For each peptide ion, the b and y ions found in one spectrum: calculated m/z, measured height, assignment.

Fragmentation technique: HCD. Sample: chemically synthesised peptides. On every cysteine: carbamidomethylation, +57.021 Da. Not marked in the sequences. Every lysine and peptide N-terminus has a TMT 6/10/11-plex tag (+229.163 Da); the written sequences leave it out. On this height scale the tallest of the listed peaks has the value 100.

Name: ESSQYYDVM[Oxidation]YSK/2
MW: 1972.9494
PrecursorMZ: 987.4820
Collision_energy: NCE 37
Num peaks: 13
359.213 72 b1
376.276 74 y1
446.245 40 b2
463.308 67 y2
533.277 40 b3
626.371 44 y3
661.335 78 b4
773.406 7 y4
824.399 56 b5
872.475 5 y5
987.462 26 b6
1102.489 100 b7
1201.557 27 b8

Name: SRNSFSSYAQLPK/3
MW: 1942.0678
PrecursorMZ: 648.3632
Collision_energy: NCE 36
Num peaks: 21
237.168 10 y2(2+)
317.202 2 b1
376.276 16 y1
411.227 2 b5(2+)
454.743 3 b6(2+)
473.328 100 y2
498.259 12 b7(2+)
579.791 22 b8(2+)
586.413 13 y3
615.309 27 b9(2+)
679.339 57 b10(2+)
714.471 7 y4
735.893 9 y11(2+)
785.508 7 y5
908.479 2 b6
948.572 1 y6
995.511 7 b7
1158.574 6 b8
1229.611 13 b9
1357.670 11 b10
1470.779 4 y11

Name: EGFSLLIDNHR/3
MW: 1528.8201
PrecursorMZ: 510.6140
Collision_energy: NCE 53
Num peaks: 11
175.119 71 y1
312.178 18 y2
359.213 57 b1
416.234 100 b2
426.221 45 y3
541.248 21 y4
563.303 88 b3
650.335 64 b4
654.332 15 y5
763.419 8 b5
767.416 5 y6

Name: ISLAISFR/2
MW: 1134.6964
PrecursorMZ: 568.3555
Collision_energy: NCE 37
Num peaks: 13
175.119 100 y1
322.187 6 y2
343.254 34 b1
409.219 4 y3
430.286 14 b2
522.303 4 y4
543.370 19 b3
593.341 6 y5
614.407 56 b4
706.425 7 y6
727.492 26 b5
793.457 39 y7
814.524 20 b6